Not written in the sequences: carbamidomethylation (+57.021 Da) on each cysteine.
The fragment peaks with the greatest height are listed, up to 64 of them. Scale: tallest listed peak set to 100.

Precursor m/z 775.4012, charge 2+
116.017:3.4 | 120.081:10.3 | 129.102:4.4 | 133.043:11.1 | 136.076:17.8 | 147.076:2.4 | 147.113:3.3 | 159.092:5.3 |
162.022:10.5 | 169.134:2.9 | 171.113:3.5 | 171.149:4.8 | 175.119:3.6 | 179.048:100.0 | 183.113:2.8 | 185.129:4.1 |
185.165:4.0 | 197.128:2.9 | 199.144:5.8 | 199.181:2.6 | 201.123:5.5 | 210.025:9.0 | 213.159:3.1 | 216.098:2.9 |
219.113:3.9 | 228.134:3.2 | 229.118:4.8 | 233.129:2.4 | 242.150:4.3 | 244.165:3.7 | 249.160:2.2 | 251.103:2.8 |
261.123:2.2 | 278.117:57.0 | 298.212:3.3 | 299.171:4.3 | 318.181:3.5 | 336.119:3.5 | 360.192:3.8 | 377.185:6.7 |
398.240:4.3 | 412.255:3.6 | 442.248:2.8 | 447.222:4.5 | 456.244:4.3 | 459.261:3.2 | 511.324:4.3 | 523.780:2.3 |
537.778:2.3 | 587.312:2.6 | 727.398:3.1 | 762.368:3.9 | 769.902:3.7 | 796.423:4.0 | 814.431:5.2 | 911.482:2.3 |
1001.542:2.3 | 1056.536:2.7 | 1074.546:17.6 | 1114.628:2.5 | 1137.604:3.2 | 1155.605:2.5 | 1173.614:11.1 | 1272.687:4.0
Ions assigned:
  179.048 y1+ +C
  278.117 y2+ +V
  377.185 y3+ +V
  171.113 b2+ +IG
  412.255 b4+ +IQ
  511.324 b5+ +V
  727.398 b7+ +TD
  814.431 b8+ +S
  911.482 b9+ +P
  1074.546 b10+ +Y
  1173.614 b11+ +V
  1272.687 b12+ +V
  796.423 b8-H2O+
  1056.536 b10-H2O+
  1155.605 b11-H2O+
  171.149 internal VV-CO
  183.113 internal VT-H2O
  199.144 internal VV
  201.123 internal VT
  228.134 internal QV
  233.129 internal PY-CO
  242.150 internal IQ
  261.123 internal PY
  298.212 internal VVV
  299.171 internal GIQ
  360.192 internal PYV
  398.240 internal GIQV
  447.222 internal SPYV
  459.261 internal PYVV
  133.043 imm. C(cam)
  136.076 imm. Y
Leading candidate: IGIQVTDSPYVVVC
Posterior probability: 99%
Calculated monoisotopic mass: 1548.7858 Da | Explained intensity: 71% | Taxon: Porites lobata | Neutral mass: 1548.788 Da

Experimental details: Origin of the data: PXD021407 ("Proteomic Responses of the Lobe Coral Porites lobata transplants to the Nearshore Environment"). The sample was obtained from Porites lobata. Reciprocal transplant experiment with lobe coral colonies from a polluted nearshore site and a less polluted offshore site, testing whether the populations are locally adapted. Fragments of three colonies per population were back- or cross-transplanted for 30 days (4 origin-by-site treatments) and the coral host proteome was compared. Experimental condition: material: coral fragment; extract: host S9 post-mitochondrial protein fraction, tryptic digest. Proteins were proteolysed with trypsin. The mass spectrometer used was Q Exactive, with HCD as the fragmentation method.